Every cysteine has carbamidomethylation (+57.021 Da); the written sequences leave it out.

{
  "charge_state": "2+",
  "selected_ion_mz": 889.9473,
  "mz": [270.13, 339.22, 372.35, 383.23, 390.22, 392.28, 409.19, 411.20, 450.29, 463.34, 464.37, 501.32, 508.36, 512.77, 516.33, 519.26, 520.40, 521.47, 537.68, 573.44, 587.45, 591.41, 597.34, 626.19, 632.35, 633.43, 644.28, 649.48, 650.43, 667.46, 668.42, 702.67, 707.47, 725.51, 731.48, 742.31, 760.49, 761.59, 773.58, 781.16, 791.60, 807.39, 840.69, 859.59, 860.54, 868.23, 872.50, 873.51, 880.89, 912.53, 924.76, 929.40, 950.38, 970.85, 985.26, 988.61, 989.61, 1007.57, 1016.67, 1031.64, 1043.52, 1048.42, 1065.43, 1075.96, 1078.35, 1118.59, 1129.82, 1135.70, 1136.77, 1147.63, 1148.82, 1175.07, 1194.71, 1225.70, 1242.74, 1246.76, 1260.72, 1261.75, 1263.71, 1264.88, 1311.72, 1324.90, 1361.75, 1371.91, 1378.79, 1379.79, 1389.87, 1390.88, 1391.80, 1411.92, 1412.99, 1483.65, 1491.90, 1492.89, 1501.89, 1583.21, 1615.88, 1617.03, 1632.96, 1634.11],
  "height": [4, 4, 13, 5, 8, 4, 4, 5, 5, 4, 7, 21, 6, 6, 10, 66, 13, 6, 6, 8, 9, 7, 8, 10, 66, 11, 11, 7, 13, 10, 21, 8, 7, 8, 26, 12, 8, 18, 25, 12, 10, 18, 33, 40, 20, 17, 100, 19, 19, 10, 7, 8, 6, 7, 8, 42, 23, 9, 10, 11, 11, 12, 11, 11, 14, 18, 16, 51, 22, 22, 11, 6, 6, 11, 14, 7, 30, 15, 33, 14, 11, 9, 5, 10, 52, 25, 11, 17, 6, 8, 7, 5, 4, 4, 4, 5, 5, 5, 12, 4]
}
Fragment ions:
y3 390.22
y4 519.26
y5 632.35
y6 731.48
y7 859.59
y8 988.61
y9 1135.70
y10 1263.71
y11 1378.79
y12 1491.90
b5 516.33
b6 644.28
b7 791.60
b10 1147.63
b11 1260.72
b12 1389.87
b14 1632.96
y3-18 372.35
y4-18 501.32
y9-17 1118.59
y10-17 1246.76
b3-18 270.13
b4-18 383.23
b9-17 1031.64
b11-18 1242.74
b13-17 1501.89
b14-17 1615.88
precursor-18^2 880.89
y4 iso1 520.40
y5 iso1 633.43
y7 iso1 860.54
y8 iso1 989.61
y9 iso1 1136.77
b10 iso1 1148.82
b11 iso1 1261.75
y10 iso1 1264.88
y11 iso1 1379.79
y12 iso1 1492.89
b14-17 iso1 1617.03
b14 iso1 1634.11
Proposed sequence: LSSIDQFEQVIEENK 0.99
PTMs: none | Calculated monoisotopic mass: 1777.8734 Da | Cleavages seen: 11 of 14 | From protein: Uncharacterized protein (NWMN_0710, A0A0H3K7K9) | Location: 5-19 | Residues whose order the peaks leave open: L1-S3, E13-N14

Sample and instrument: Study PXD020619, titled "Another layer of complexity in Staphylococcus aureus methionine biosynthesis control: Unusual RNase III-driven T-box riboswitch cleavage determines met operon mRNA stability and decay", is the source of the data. Organism: Staphylococcus aureus subsp. aureus str. Newman. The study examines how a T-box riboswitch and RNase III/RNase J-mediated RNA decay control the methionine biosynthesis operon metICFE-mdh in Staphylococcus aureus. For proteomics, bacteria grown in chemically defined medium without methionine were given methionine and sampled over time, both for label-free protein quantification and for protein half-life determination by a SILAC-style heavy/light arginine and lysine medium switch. Sample details: strain: Newman; material: cells; medium: chemically defined medium without methionine; treatment: methionine addition after methionine deprivation; dose: 10 mM methionine. The peptides come from proteins digested with trypsin. Low-resolution MS/MS; allow 0.5 m/z on fragment masses.